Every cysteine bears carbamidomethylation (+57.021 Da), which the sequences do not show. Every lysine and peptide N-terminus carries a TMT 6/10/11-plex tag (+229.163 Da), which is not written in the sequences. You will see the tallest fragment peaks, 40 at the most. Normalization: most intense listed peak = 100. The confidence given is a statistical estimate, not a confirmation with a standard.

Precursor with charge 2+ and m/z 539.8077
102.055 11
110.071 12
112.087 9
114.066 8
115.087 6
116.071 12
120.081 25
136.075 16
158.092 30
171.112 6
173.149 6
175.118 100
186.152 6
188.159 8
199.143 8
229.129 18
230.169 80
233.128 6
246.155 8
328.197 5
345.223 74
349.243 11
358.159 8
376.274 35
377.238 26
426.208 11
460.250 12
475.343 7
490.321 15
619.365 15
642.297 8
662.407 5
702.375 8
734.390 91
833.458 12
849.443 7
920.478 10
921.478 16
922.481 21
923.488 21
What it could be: {"FLEDVAR": 0.99}
Chemical formula: C46[13C]4H80N11[15N]O14
Calculated monoisotopic mass: 1077.6021 Da
Precursor mass error: -1.2 ppm
Backbone bonds with an ion: 6 of 6
Source protein: Box C/D snoRNA protein 1 (Znhit6, Q3UFB2)
Position in protein: 271-277
Observed mass: 1077.601 Da
Order not shown by the fragments: none
Peak identities: 175.12: y1 | 734.39: b4 | 230.17: tag ion | 345.22: y3 | 158.09: y1-NH3 | 377.24: b1 | 120.08: imm(F) | 229.13: y2-NH3 | 490.32: b2 | 619.37: b3 | 460.25: y4 | 833.46: b5 | 349.24: a1 | 102.06: imm(E) | 112.09: imm(R-NH3) | 702.38: y6 | 358.16: internal LED | 246.16: y2 | 171.11: internal VA | 328.20: y3-NH3

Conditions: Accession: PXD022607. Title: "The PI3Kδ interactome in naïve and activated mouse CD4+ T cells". Sample from Mus musculus. Recorded for this sample: material: CD4+ T cell blasts; extract: streptavidin affinity purification; mixed: p110δ-AviTag vs control pull-down, unstimulated vs TCR-stimulated. Protein cleavage by trypsin. Measured on Q Exactive Plus (HCD).